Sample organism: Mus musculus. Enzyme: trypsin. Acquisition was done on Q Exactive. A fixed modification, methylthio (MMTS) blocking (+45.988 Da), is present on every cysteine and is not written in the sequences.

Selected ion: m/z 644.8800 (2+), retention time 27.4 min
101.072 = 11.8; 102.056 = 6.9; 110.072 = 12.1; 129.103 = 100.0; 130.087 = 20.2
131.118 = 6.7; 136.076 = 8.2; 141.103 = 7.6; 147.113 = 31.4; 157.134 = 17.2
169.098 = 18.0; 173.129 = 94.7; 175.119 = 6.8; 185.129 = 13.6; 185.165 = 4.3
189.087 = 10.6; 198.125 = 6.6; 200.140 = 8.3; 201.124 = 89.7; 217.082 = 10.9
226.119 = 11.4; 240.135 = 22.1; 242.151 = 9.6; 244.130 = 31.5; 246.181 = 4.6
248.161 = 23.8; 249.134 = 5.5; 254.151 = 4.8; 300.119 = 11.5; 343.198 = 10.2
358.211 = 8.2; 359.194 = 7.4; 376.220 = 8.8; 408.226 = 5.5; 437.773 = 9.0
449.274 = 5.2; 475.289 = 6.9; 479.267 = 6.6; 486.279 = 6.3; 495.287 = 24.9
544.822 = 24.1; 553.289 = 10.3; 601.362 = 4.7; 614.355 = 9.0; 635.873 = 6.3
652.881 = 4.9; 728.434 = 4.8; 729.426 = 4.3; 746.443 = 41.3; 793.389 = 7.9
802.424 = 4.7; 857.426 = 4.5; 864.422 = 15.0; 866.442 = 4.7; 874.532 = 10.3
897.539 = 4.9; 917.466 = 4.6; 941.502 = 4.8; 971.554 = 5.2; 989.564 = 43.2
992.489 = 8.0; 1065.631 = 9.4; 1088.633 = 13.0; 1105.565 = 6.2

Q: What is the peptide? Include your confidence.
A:
1. SLVN(+0.98)KGTLVQTK (prob. 99%)

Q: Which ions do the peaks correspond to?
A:
101.07: immonium Q
129.10: y1-H2O
130.09: y1-NH3
147.11: y1
173.13: a2
201.12: b2
244.13: int N(+0.98)K
248.16: y2
343.20: int VN(+0.98)K
358.21: y3-H2O
359.19: y3-NH3
376.22: y3
437.77: y8++
475.29: y4
486.28: y9-H2O++
495.29: y9++
544.82: y10++
601.36: y11++
635.87: prec-H2O++
728.43: y7-H2O
746.44: y7
874.53: y8
971.55: y9-H2O
989.56: y9
1088.63: y10

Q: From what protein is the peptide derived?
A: Histone H1.1 (H1-1, P43275), residues 88 to 99.

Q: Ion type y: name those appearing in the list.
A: y1, y2, y3, y4, y7, y8, y9, y10 and y11.

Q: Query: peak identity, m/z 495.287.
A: At m/z 495.287 the ion is y9++, which denotes the last 9 residues (NKGTLVQTK), charge 2+.

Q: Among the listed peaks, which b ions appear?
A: b2.